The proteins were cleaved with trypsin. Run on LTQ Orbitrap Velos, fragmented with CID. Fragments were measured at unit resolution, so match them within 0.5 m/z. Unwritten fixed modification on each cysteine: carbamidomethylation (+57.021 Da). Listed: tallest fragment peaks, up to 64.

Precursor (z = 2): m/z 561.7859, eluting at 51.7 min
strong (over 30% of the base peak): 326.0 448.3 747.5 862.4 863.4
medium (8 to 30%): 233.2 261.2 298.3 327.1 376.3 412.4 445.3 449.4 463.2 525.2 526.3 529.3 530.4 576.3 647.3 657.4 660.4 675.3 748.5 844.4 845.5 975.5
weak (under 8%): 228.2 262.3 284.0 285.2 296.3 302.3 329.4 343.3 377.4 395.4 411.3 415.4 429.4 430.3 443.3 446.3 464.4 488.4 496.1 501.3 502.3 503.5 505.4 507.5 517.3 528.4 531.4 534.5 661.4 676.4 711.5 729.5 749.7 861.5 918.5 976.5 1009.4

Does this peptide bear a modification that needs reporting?
The answer is no.

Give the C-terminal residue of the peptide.
Glutamate, written E.

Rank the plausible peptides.
LFDSLVKDGE - almost certain

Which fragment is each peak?
448.3 = y4+; 660.4 = y6+; 747.5 = y7+; 862.4 = y8+; 505.4 = y9++; 261.2 = b2+; 376.3 = b3+; 463.2 = b4+; 576.3 = b5+; 675.3 = b6+; 918.5 = b8+; 975.5 = b9+; 430.3 = y4-H2O+; 529.3 = y5-H2O+; 729.5 = y7-H2O+; 844.4 = y8-H2O+; 445.3 = b4-H2O+; 657.4 = b6-H2O+; 233.2 = a2+; 377.4 = b3+ 13C; 449.4 = y4+ 13C; 464.4 = b4+ 13C; 661.4 = y6+ 13C; 676.4 = b6+ 13C; 748.5 = y7+ 13C; 863.4 = y8+ 13C; 976.5 = b9+ 13C

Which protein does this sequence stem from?
Polyhydroxyalkanoate granule-associated protein GA2 (PP_5007, Q88D21), residues 43 to 52.

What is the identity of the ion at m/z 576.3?
m/z 576.3, ion b5+, the first 5 residues (LFDSL), charge 1+.